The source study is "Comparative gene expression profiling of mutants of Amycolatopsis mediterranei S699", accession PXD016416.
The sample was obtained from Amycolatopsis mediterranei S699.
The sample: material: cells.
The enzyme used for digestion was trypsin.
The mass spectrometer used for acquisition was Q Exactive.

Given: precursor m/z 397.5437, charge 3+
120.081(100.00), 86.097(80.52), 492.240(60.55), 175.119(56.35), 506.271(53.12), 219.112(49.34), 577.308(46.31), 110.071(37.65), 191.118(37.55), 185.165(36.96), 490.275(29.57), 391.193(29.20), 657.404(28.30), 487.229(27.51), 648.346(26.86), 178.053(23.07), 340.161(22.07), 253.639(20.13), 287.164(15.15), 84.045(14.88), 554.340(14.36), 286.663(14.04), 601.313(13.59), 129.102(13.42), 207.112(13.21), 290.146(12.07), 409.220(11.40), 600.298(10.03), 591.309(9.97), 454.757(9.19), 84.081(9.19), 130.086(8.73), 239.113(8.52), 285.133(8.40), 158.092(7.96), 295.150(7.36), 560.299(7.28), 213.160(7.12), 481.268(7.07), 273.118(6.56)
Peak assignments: 86.097 = L/I immonium, 110.071 = H immonium, 120.081 = F immonium, 158.092 = y1-NH3, 175.119 = y1, 185.165 = internal IV-CO, 213.160 = internal IV, 239.113 = internal TH, 273.118 = y2-NH3, 285.133 = internal HF, 290.146 = y2, 340.161 = b3, 391.193 = y3, 487.229 = b4, 492.240 = y4, 591.309 = y5
Interpretation: TTHFIVTTDR (secure)
Modifications: none; Elemental formula: C52H83N15O17; Calculated monoisotopic mass: 1189.6091 Da; Explained intensity: 51%; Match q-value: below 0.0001; Protein: Membrane protein (RAM_04960, A0A9R0NRV7)